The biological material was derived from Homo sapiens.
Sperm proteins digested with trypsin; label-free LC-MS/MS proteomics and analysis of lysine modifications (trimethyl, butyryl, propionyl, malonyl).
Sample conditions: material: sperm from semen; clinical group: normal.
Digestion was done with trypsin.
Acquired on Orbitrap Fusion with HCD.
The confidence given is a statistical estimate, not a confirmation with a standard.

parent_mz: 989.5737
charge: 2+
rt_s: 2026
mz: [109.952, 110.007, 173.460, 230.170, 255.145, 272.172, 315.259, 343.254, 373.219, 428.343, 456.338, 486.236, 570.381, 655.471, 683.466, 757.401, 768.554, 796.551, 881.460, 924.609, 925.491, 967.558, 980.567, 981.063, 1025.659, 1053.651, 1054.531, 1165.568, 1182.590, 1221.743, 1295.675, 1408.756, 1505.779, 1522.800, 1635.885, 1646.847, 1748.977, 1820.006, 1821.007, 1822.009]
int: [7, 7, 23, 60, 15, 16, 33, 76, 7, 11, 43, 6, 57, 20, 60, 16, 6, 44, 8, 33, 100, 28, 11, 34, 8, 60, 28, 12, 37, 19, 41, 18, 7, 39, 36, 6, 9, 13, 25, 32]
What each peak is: 272.172 is y2 | 373.219 is y3 | 757.401 is y6 | 925.491 is y8 | 1054.531 is y9 | 1182.590 is y10 | 1295.675 is y11 | 1408.756 is y12 | 1522.800 is y13 | 1635.885 is y14 | 343.254 is b1 | 456.338 is b2 | 570.381 is b3 | 683.466 is b4 | 796.551 is b5 | 924.609 is b6 | 1053.651 is b7 | 1221.743 is b9 | 255.145 is y2-17 | 1165.568 is y10-17 | 1505.779 is y13-17 | 315.259 is a1 | 428.343 is a2 | 655.471 is a4 | 768.554 is a5 | 1025.659 is a7 | 980.567 is p-18^2+ | 981.063 is p-17^2+ | 486.236 is int(PTWT) | 230.170 is tag ion
Putative peptide: [TMT6plex]-LINLLQEPAPTWTPR
Reliability: 0.99
Other possibilities: n/a
Precursor error: +3.9 ppm
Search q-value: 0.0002
Protein: Golgi-associated RAB2 interactor protein 5B (GARIN5B, Q8N5Q1)
Residues: 152-166
Species: Homo sapiens